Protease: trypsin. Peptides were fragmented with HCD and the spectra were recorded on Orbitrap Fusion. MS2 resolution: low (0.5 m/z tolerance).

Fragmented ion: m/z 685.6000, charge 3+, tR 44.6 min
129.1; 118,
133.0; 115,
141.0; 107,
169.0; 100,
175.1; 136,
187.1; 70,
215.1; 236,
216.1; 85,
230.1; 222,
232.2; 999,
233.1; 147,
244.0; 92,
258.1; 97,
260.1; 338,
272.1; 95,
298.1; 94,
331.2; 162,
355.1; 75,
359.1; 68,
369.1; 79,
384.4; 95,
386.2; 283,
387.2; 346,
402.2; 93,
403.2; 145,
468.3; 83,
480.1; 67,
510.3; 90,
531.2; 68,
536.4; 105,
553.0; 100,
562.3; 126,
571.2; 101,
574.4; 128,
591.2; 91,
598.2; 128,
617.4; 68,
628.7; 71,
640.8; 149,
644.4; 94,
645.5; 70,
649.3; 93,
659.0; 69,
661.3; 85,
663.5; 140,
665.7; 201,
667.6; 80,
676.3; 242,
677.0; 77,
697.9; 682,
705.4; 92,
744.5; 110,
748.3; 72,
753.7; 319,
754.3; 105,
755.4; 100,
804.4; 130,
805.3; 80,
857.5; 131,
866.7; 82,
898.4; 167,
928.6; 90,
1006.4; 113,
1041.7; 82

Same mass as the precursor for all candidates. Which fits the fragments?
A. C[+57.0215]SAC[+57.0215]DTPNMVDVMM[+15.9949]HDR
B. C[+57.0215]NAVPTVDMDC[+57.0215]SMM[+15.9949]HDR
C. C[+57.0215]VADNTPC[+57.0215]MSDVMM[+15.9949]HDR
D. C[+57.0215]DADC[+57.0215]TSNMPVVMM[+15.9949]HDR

C, namely C[+57.0215]VADNTPC[+57.0215]MSDVMM[+15.9949]HDR. Matching b and y ions: 5 for A, 4 for B, 13 for C and 5 for D.

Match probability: 0.90
Other possibilities: C[+57.0215]VADNTPC[+57.0215]MSDVM[+15.9949]MHDR (confidence 0.05)
Interpreted peaks under the best match: {"133.0": "a1", "175.1": "y1", "232.2": "a2", "260.1": "b2", "331.2": "b3", "617.4": "b11-H2O 2+", "649.3": "y10 2+", "661.3": "b6", "697.9": "y11 2+", "705.4": "y5", "748.3": "y12 2+", "804.4": "y6", "898.4": "y15 2+", "1006.4": "y8"}